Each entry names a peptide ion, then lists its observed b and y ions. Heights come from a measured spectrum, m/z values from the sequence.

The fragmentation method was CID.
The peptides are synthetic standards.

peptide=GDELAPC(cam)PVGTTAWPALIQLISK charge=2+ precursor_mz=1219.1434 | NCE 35
460.313|1 [y4]
486.219|3 [b5]
583.272|1 [b6]
588.372|4 [y5]
670.900|1 [y12++]
701.456|7 [y6]
721.424|1 [y13++]
743.303|4 [b7]
749.935|2 [y14++]
814.540|3 [y7]
847.996|11 [y16++]
885.577|2 [y8]
928.011|5 [y17++]
939.424|14 [b9]
976.537|100 [y18++]
982.630|33 [y9]
996.445|7 [b10]
1012.056|10 [y19++]
1068.598|7 [y20++]
1097.493|6 [b11]
1133.119|1 [y21++]
1168.709|16 [y10]
1198.541|3 [b12]
1239.746|5 [y11]
1269.578|4 [b13]
1340.794|6 [y12]
1441.841|6 [y13]
1455.657|15 [b14]
1498.863|32 [y14]
1552.710|3 [b15]
1597.931|1 [y15]
1623.747|1 [b16]
1694.984|12 [y16]
1736.831|1 [b17]
1849.915|4 [b18]
1855.015|3 [y17]
1952.067|15 [y18]
1977.974|1 [b19]

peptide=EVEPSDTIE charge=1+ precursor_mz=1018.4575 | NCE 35
657.273|6 [b6]
661.304|100 [y6]
758.320|20 [b7]
790.346|20 [y7]
871.404|86 [b8]

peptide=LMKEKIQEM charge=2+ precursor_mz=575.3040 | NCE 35
245.132|11 [b2]
279.101|8 [y2]
372.228|2 [b6++]
373.227|9 [b3]
389.194|12 [y6++]
407.159|8 [y3]
436.257|8 [b7++]
453.242|100 [y7++]
500.778|54 [b8++]
502.269|17 [b4]
518.762|46 [y8++]
520.244|8 [y4]
630.364|9 [b5]
648.339|20 [y5]
743.448|17 [b6]
777.381|43 [y6]
871.507|32 [b7]
905.476|60 [y7]
1000.550|5 [b8]
1036.517|3 [y8]

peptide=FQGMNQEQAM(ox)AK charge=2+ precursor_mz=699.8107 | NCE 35
218.150|4 [y2]
276.134|27 [b2]
333.156|16 [b3]
365.185|11 [y3]
436.222|22 [y4]
464.196|5 [b4]
468.216|4 [y8++]
533.736|2 [y9++]
562.247|9 [y10++]
564.281|17 [y5]
578.239|5 [b5]
626.276|12 [y11++]
693.324|10 [y6]
821.382|14 [y7]
835.340|5 [b7]
935.425|40 [y8]
963.399|5 [b8]
1034.436|4 [b9]
1066.466|9 [y9]
1123.487|100 [y10]
1181.471|5 [b10]
1252.509|5 [b11]

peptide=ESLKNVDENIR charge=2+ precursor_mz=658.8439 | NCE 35
288.203|2 [y2]
330.166|2 [b3]
402.246|9 [y3]
458.261|3 [b4]
494.265|24 [y8++]
531.289|59 [y4]
550.807|18 [y9++]
572.304|5 [b5]
594.323|22 [y10++]
646.315|31 [y5]
671.372|4 [b6]
745.384|36 [y6]
786.399|26 [b7]
859.427|100 [y7]
915.442|3 [b8]
987.522|11 [y8]
1142.569|2 [b10]

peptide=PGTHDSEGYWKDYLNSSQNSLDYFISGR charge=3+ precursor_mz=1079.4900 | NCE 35
319.172|8 [y3]
391.159|1 [b8++]
393.188|10 [b4]
429.211|2 [y7++]
432.257|18 [y4]
472.691|4 [b9++]
485.753|4 [y8++]
508.215|26 [b5]
529.269|4 [y9++]
565.731|5 [b10++]
579.325|36 [y5]
586.291|4 [y10++]
595.247|8 [b6]
629.778|5 [b11++]
650.320|2 [y11++]
687.291|24 [b12++]
693.836|5 [y12++]
724.290|25 [b7]
737.352|7 [y13++]
742.388|87 [y6]
768.823|17 [b13++]
781.311|12 [b8]
794.374|10 [y14++]
825.365|16 [b14++]
850.916|4 [y15++]
857.415|59 [y7]
882.387|43 [b15++]
925.903|25 [b16++]
932.447|13 [y16++]
944.374|67 [b9]
969.419|35 [b17++]
970.499|48 [y8]
989.961|20 [y17++]
1033.448|67 [b18++]
1057.531|83 [y9]
1090.469|7 [b19++]
1130.454|35 [b10]
1133.985|19 [b20++]
1147.048|33 [y19++]
1171.574|62 [y10]
1190.527|27 [b21++]
1228.579|19 [y20++]
1248.041|71 [b22++]
1257.090|54 [y21++]
1258.549|34 [b11]
1299.633|38 [y11]
1321.612|21 [y22++]
1329.573|14 [b23++]
1365.128|100 [y23++]
1373.576|21 [b12]
1386.665|42 [y12]
1403.107|6 [b24++]
1422.641|26 [y24++]
1459.649|71 [b25++]
1473.697|38 [y13]
1491.170|11 [y25++]
1503.165|21 [b26++]
1531.676|6 [b27++]
1536.639|11 [b13]
1541.694|7 [y26++]
1570.205|14 [y27++]
1587.740|35 [y14]
1649.723|10 [b14]
1700.824|13 [y15]
1763.766|2 [b15]
1850.798|2 [b16]
1863.887|8 [y16]
1978.914|7 [y17]

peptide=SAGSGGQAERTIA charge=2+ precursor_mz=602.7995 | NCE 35
451.210|5 [b10++]
460.288|10 [y4]
495.254|3 [y10++]
501.734|50 [b11++]
523.765|13 [y11++]
545.231|52 [b7]
558.276|100 [b12++]
559.283|47 [y12++]
589.330|7 [y5]
616.269|2 [b8]
660.367|10 [y6]
745.311|5 [b9]
788.426|3 [y7]
845.448|5 [y8]
901.412|10 [b10]
902.469|12 [y9]
1002.460|15 [b11]
1046.522|2 [y11]